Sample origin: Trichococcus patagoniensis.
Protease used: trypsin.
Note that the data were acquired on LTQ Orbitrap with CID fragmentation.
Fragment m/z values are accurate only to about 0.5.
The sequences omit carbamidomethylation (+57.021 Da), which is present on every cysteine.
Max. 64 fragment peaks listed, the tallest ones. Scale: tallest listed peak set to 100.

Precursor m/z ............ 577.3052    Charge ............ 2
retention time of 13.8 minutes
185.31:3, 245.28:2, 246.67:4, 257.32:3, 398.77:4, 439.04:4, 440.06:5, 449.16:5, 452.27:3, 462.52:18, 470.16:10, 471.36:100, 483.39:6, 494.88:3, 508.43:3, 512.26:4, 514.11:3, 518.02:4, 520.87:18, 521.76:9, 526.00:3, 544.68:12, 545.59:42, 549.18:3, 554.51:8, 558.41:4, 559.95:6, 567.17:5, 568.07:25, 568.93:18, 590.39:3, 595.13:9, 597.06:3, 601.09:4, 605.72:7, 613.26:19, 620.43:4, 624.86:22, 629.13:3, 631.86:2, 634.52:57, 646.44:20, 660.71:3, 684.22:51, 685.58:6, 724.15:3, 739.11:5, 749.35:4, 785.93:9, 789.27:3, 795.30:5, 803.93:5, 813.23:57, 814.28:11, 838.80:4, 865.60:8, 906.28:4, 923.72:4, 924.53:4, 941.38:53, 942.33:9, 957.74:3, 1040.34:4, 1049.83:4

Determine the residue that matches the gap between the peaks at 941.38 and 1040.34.
They sit 98.96 apart, and that matches valine (V) (residue mass 99.07).

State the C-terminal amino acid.
R = arginine.

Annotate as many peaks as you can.
684.22 (y5); 813.23 (y6); 941.38 (y7); 471.36 (y7++); 1040.34 (y8); 520.87 (y8++); 470.16 (b4); 865.60 (b7); 795.30 (y6-H2O); 452.27 (b4-H2O); 568.07 (prec-H2O++); 814.28 (y6 isotope); 942.33 (y7 isotope)

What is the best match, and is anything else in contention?
IVKETM(+15.99)FNR
Confidence: near certain